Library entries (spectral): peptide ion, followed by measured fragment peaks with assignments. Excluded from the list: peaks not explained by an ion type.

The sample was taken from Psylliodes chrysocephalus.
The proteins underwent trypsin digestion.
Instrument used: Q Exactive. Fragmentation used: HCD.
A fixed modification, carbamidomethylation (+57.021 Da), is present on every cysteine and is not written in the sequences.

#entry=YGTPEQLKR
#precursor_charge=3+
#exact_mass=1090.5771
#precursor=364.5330
idx,Mass,Abund,assignment
1,136.076,999,Imm-Y
2,385.729,754,y6++
3,86.097,594,Imm-L/I
4,455.759,248,y8-H2O++
5,175.119,161,y1
6,770.449,125,y6
7,673.394,103,y5
8,544.354,101,y4
9,84.081,88,Imm-K-NH3
10,131.081,87,GT-CO internal
11,159.077,75,GT internal
12,436.252,73,y7++
13,464.766,71,y8++
14,227.102,62,PE internal
15,221.092,39,b2
16,416.297,33,y3
17,84.045,31,Imm-E-H2O
18,199.107,30,TP internal
19,193.098,29,a2
20,328.197,22,y5-H2O++
21,171.113,22,TP-CO internal
22,257.488,21,y6+++
23,376.724,19,y6-H2O++
END
Confidence: 99%

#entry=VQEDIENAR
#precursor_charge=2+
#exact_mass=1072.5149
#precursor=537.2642
idx,Mass,Abund,assignment
1,846.393,999,y7
2,228.134,828,b2
3,86.097,663,Imm-L/I
4,211.108,389,b2-NH3
5,717.350,369,y6
6,478.723,331,y8-H2O++
7,602.320,308,y5
8,101.071,251,Imm-Q
9,175.119,243,y1
10,489.241,231,y4
11,360.199,137,y3
12,129.113,123,Imm-R
13,957.428,118,y8-NH3
END
Confidence: 99%

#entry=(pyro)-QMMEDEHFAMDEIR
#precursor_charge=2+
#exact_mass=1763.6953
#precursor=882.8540
idx,Mass,Abund,assignment
1,734.350,999,y6
2,288.203,709,y2
3,1018.477,526,y8
4,509.742,430,y8++
5,417.245,429,y3
6,374.120,384,b3
7,663.312,371,y5
8,175.119,370,y1
9,873.850,329,precursor-H2O++
10,1031.357,270,b8
11,532.273,267,y4
12,631.778,246,y10++
13,1348.462,211,b11
14,1102.389,206,b9
15,376.117,205,MED internal
16,261.091,201,ME internal
17,1477.502,200,b12
18,574.263,199,y9++
19,1262.543,192,y10
20,565.258,173,y9-H2O++
21,1147.524,161,y9
22,761.822,137,y12++
23,696.295,118,y11++
24,267.109,117,EH internal
25,618.193,106,b5
26,215.139,102,EI-CO internal
27,503.163,101,b4
28,249.098,86,EH-H2O internal
29,1233.429,83,b10
30,245.076,81,ED internal
31,687.293,78,y11-H2O++
32,1391.578,70,y11
33,358.106,58,MED-H2O internal
34,285.135,56,HF internal
35,382.135,52,DEH internal
36,414.178,51,EHF internal
37,243.134,50,EI internal
38,271.176,46,y2-NH3
39,1590.599,45,b13
40,239.114,44,EH-CO internal
41,158.093,40,y1-NH3
42,505.156,25,MEDE internal
43,399.231,23,y3-H2O
44,747.233,23,b6
45,346.124,21,a3
46,866.276,19,b7-H2O
END
Confidence: 99%

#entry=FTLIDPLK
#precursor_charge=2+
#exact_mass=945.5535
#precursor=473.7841
idx,Mass,Abund,assignment
1,86.097,999,Imm-L/I
2,120.081,938,Imm-F
3,357.249,409,y3
4,221.128,403,a2
5,698.445,272,y6
6,187.144,172,TL-CO internal
7,249.124,168,b2
8,147.113,155,y1
9,199.181,148,LI-CO internal
10,215.139,131,TL internal
11,585.360,129,y5
12,231.113,122,b2-H2O
13,197.128,119,TL-H2O internal
14,70.066,115,Imm-P
15,799.493,109,y7
16,344.196,83,b3-H2O
17,129.102,68,y1-H2O
18,260.197,61,y2
19,130.086,50,y1-NH3
20,211.144,49,PL internal
21,183.149,47,PL-CO internal
22,84.081,43,Imm-K-NH3
23,227.175,39,LI internal
24,201.123,32,ID-CO internal
25,342.202,30,LID internal
26,88.040,25,Imm-D
27,74.061,24,Imm-T
28,326.169,19,IDP internal
29,229.118,14,ID internal
30,669.367,12,b6-H2O
END
Confidence: 99%